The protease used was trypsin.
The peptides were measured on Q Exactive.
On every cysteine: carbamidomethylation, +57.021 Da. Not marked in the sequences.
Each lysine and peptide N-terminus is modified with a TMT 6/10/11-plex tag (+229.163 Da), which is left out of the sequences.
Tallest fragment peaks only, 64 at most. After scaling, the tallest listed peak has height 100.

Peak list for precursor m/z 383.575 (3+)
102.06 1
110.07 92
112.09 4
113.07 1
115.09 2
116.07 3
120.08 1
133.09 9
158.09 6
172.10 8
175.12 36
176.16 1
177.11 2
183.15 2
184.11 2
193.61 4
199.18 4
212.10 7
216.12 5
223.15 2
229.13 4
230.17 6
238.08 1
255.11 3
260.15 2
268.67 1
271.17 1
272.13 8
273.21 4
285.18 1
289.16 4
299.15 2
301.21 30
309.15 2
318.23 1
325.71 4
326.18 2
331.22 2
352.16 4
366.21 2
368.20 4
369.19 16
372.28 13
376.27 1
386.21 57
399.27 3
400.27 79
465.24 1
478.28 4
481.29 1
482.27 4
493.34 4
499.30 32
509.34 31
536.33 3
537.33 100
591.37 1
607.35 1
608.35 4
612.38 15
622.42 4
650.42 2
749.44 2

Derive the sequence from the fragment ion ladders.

The 3+ precursor ion, m/z 383.575, has neutral mass 1147.703 Da.

y ions: C-terminus first, starting mass water plus a proton (19.018):
y1 175.12: +156.10 = R
y2 289.16: +114.04 = N
y3 386.21: +97.05 = P
y4 499.30: +113.09 = L/I
y5 612.38: +113.08 = L/I
y6 749.44: +137.06 = H
Last y -> MH+ (whole peptide): 399.27 = a gap, perhaps A + V, or G + L/I, after taking off the terminal +229.16

b-ion series, N-terminus onward, starting at 1.007 (a proton):
b1 301.21: +300.20 = A with the terminal +229.16
b2 400.27: +99.06 = V
b3 537.33: +137.06 = H
b4 650.42: +113.09 = L/I

Peptide: AVHILPNR | calculated mass: 1147.703 Da. The mass differences alone cannot distinguish L from I.

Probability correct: 0.99
Peak annotations: b3 at 537.33; Imm-H at 110.07; b2 at 400.27; y3 at 386.21; y1 at 175.12; y4 at 499.30; a3 at 509.34; b1 at 301.21; y3-NH3 at 369.19; y5 at 612.38; a2 at 372.28; y2-NH3 at 272.13; internal PN at 212.10; whole tag at 230.17; y1-NH3 at 158.09; a4 at 622.42; a1 at 273.21; y3^2 at 193.61; y4-NH3 at 482.27; Imm-R-NH3 at 112.09; y2 at 289.16; b4^2 at 325.71; y3-H2O at 368.20; b4 at 650.42; internal PN-CO at 184.11; y6 at 749.44; y4-H2O at 481.29